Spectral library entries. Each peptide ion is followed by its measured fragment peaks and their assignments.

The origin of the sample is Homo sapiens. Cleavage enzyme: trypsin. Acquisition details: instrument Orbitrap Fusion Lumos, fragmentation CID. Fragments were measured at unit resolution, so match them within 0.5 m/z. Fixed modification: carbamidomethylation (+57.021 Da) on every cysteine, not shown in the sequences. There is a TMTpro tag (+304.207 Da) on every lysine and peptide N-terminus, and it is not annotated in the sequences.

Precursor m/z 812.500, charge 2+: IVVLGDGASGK
<pre>
    305.2(1380)
    390.5(1300) (a1)
    404.4(1681)
    418.4(5742) (b1)
    451.4(1400) (y1)
    501.3(1042)
    508.3(1418) (y2)
    517.3(3432) (b2)
    595.3(2127) (y3)
    616.5(4804) (b3)
    660.3(1107)
    696.4(1341)
    723.4(9999) (y5)
    724.3(1656) (y5 iso1)
    729.4(5322) (b4)
    746.3(1293)
    748.5(3249)
    750.4(1042)
    753.7(994)
    757.9(1520)
    759.0(4328)
    764.3(1094)
    769.4(1525)
    774.3(980)
    775.9(1208)
    777.1(3000)
    780.1(3501)
    780.8(2644)
    782.7(1181)
    785.8(2073)
    786.5(1582)
    787.3(1198)
    791.0(3462)
    792.1(989)
    794.5(4680)
    795.3(1276)
    799.4(1185)
    800.8(981)
    803.5(8056) (precursor-H2O++)
    804.5(1839)
    838.5(929) (y6)
    895.6(8305) (y7)
    901.5(8881) (b6)
    902.4(1404) (b6 iso1)
    967.5(1151)
    1008.4(4604) (y8)
    1009.5(961) (y8 iso1)
    1029.7(1566) (b8)
    1064.5(1737)
    1107.7(3613) (y9)
    1123.6(2053)
    1206.7(6367) (y10)
    1219.7(1232)
    1220.7(2428)
    1319.8(978)
    1394.7(957)
    1462.8(1791)
    1463.8(5097)
    1464.9(2676)
    1465.8(1191)
    1466.8(2751)
    1467.9(4079)
    1468.9(4089)
    1469.8(5600)
</pre>
Conf.: high, 99%

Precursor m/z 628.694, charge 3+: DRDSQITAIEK
<pre>
    230.3(334)
    346.5(651)
    420.3(590) (b1)
    433.4(1023) (y5++ or y1-H2O)
    451.5(2820) (y1)
    452.5(498) (y1 iso1)
    453.9(541) (b5++)
    496.3(525)
    510.5(795) (b6++)
    538.9(450)
    543.3(519)
    546.5(724)
    548.5(381) (a2)
    552.0(638)
    561.0(1738) (b7++)
    562.5(472)
    579.2(519)
    580.4(3469) (y2)
    582.7(1306)
    587.3(678)
    592.9(720)
    596.7(9999) (b8++)
    598.9(422)
    608.3(544)
    610.8(856)
    612.3(338)
    614.1(997)
    617.3(511)
    619.9(2230)
    622.9(2566) (precursor-H2O+++)
    639.0(365)
    653.1(3750) (b9++)
    674.4(697) (b3-NH3)
    693.4(1844) (y3)
    710.5(539)
    717.5(2129) (b10++)
    733.0(1346) (y10++)
    764.5(1200) (y4)
    790.6(464)
    805.5(738)
    823.7(1290)
    826.8(431)
    828.1(544)
    853.6(1069)
    854.9(514)
    855.6(438)
    856.4(609)
    862.5(8803)
    864.3(9325)
    865.5(6288)
    878.8(704)
    1019.5(346) (b6)
    1027.0(799)
    1094.6(856)
    1095.6(1661)
    1096.6(1198)
    1097.6(694)
    1098.7(1477)
    1099.7(1578)
    1100.7(1986)
    1101.7(1673)
    1102.8(488)
    1191.6(394) (b8)
    1193.8(438) (y8)
</pre>
Conf.: high, 99%

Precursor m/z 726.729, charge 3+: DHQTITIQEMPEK
<pre>
    339.4(494) (y3++)
    389.3(268)
    404.8(209) (y4++)
    419.3(130)
    441.4(198)
    450.3(268) (b5++)
    451.4(364) (y1)
    491.9(851) (b6-H2O++)
    500.9(266) (b6++)
    524.3(142)
    533.4(206) (y6++)
    548.4(972) (b7-H2O++)
    557.3(259)
    580.4(234) (y2)
    603.3(125)
    621.5(1752) (b8++)
    659.3(200) (y3-H2O)
    665.3(174)
    666.1(121)
    671.6(220)
    672.4(173)
    673.1(130)
    676.3(549)
    677.4(8559) (y3)
    678.6(639) (y3 iso1)
    686.0(8866) (b9++)
    690.5(121)
    694.2(168)
    694.9(250)
    700.0(266)
    701.0(184)
    709.2(132)
    713.4(130)
    715.0(187)
    717.9(805)
    720.7(298)
    737.5(945)
    742.4(343) (b10-H2O++)
    743.1(193)
    743.9(300)
    750.6(127)
    751.4(9999) (b10++)
    752.9(219)
    787.1(202)
    808.4(1260) (y4)
    809.6(145) (y4 iso1)
    819.6(258)
    825.8(144)
    864.5(423) (b12++)
    894.5(255)
    899.5(305) (b5)
    900.9(125)
    913.8(115)
    919.7(121)
    937.5(736) (y5)
    938.5(156) (y5 iso1)
    1000.5(128) (b6)
    1011.5(178)
    1034.6(164)
    1048.6(119)
    1065.7(591) (y6)
    1113.6(404) (b7)
    1294.8(128)
    1296.7(203)
</pre>
Conf.: high, 99%

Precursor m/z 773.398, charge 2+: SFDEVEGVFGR
<pre>
    362.2(181)
    392.3(227) (b1)
    451.4(544)
    535.3(1526) (y5)
    536.3(277) (y5 iso1)
    614.4(315)
    654.4(1804) (b3)
    664.4(255) (y6)
    667.9(270)
    671.1(169)
    717.1(229)
    723.4(251)
    725.1(223)
    732.4(167)
    738.3(9999)
    739.8(364)
    741.5(257)
    742.6(262)
    746.3(242) (y7-NH3)
    751.7(278)
    752.3(290)
    753.2(227)
    754.3(163)
    755.1(452)
    755.8(554)
    757.5(4096)
    758.5(319)
    761.4(390)
    763.2(578)
    763.9(302)
    764.5(1378) (precursor-H2O++)
    767.6(304)
    783.3(438) (b4)
    824.5(230)
    826.1(162)
    829.6(269)
    853.3(514)
    869.4(295)
    880.2(186)
    882.6(413) (b5)
    892.4(1850) (y8)
    934.2(161)
    978.8(181)
    1007.4(243) (y9)
    1011.5(1211) (b6)
    1068.3(213) (b7)
    1069.1(157)
    1072.6(276)
    1081.0(183)
    1082.0(180)
    1112.7(214)
    1154.5(308) (y10)
    1167.9(590)
    1316.7(261)
    1371.7(305) (b10)
    1384.6(647)
    1385.6(1060)
    1386.7(752)
    1387.7(304)
    1388.7(512)
    1389.6(500)
    1390.7(1361)
    1391.7(1226)
    1392.8(257)
</pre>
Conf.: high, 99%